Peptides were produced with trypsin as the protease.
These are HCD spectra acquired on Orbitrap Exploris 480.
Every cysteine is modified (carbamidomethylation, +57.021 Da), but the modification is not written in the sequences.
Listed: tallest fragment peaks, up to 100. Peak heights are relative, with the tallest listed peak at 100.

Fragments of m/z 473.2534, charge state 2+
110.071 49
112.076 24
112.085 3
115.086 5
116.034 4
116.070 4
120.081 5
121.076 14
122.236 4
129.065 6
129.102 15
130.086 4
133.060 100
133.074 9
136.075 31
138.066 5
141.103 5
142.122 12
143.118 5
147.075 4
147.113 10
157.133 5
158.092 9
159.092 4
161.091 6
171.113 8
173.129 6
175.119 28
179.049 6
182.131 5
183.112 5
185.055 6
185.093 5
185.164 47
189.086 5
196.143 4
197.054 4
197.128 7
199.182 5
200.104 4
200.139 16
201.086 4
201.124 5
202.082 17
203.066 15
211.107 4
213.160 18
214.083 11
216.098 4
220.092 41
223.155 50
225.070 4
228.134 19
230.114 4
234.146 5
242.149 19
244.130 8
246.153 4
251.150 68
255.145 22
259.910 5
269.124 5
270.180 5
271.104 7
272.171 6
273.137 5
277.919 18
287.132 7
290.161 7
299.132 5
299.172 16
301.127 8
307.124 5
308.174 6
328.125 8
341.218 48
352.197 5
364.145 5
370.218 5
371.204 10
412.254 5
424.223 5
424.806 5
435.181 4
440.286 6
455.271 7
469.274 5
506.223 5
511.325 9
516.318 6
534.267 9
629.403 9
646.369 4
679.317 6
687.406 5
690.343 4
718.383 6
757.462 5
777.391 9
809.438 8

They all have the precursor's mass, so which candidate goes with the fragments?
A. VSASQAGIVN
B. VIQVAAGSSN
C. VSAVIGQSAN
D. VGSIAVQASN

B - VIQVAAGSSN. The b and y ion matches total 1 for A, 10 for B, 1 for C and 3 for D.

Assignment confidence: firm
What each peak is:
133.060,y1
220.092,y2
307.124,y3
364.145,y4
435.181,y5
506.223,y6
213.160,b2
341.218,b3
440.286,b4
511.325,b5
116.034,y1-17
202.082,y2-18
203.066,y2-17
185.164,a2
200.104,AAG internal
216.098,AGS internal
242.149,VAA internal
287.132,AAGS internal
299.172,QVA internal
412.254,IQVA internal